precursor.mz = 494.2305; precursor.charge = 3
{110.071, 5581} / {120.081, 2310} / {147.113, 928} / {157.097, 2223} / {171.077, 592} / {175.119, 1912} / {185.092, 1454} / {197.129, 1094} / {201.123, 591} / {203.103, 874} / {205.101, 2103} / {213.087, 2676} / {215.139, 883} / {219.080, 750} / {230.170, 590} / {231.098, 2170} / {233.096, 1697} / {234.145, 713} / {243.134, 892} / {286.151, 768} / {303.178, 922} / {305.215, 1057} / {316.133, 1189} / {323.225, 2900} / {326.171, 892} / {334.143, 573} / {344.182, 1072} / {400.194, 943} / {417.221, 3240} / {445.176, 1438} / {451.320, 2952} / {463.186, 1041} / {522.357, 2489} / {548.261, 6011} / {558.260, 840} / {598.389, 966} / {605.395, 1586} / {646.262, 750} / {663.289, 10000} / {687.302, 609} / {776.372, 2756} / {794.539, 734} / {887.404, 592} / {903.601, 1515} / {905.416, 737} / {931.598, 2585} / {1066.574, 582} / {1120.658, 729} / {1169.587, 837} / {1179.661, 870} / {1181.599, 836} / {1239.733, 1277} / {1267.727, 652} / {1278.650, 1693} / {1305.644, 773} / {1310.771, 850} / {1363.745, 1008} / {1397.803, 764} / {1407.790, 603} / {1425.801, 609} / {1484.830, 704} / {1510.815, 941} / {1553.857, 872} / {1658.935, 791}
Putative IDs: {"TMTELEIDMNQR": "very strong"}
Mass error: -0.1 ppm
Backbone bonds with an ion: 10 of 11
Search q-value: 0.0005
Protein match: Ubiquitin carboxyl-terminal hydrolase (Usp5, A6ILL7)
Residues the ladder does not order: T1-M2
Annotation: 175.119: y1; 303.178: y2; 417.221: y3; 548.261: y4; 663.289: y5; 776.372: y6; 905.416: y7; 233.096: b2; 334.143: b3; 463.186: b4; 286.151: y2-NH3; 400.194: y3-NH3; 646.262: y5-NH3; 887.404: y7-H2O; 316.133: b3-H2O; 445.176: b4-H2O; 558.260: b5-H2O; 687.302: b6-H2O; 205.101: a2; 326.171: int TEL-H2O; 344.182: int TEL

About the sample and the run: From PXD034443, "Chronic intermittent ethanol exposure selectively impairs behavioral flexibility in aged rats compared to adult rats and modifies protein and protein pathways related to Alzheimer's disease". The sample was prepared from Rattus norvegicus. Conditions of this sample: material: hippocampus; time: young adult (8 weeks old at start); tmt mix: ethanol gavage and water gavage rats; fraction: 2. The enzyme used for digestion was trypsin. Mass spectrometer: Q Exactive HF.